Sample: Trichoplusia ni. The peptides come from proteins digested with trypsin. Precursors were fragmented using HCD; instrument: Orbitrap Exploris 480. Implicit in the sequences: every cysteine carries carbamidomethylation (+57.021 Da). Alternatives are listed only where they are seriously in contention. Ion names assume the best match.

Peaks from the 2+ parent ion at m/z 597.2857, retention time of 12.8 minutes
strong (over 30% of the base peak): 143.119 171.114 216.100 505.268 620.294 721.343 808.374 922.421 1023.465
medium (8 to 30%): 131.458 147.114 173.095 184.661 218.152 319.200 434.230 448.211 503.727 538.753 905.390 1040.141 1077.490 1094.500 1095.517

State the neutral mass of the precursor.
The m/z less the proton mass (1.00728), all multiplied by 2, is 1192.557 Da.

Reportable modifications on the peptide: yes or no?
Nope.

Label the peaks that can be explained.
147.114: y1, 218.152: y2, 319.200: y3, 434.230: y4, 505.268: y5, 620.294: y6, 721.343: y7, 808.374: y8, 922.421: y9, 1023.465: y10, 1094.500: y11, 171.114: b2, 905.390: y9-NH3, 503.727: y10-NH3²⁺, 1077.490: y11-NH3, 538.753: y11-H2O²⁺, 143.119: a2, 173.095: AT internal, 216.100: TN internal

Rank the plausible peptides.
VATNSTDADTAK
Match confidence: 0.99

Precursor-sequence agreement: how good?
Compared with the calculated m/z (597.2859), the error amounts to -0.3 ppm.

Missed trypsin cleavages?
No, none.

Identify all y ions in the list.
y1, y2, y3, y4, y5, y6, y7, y8, y9, y10 and y11.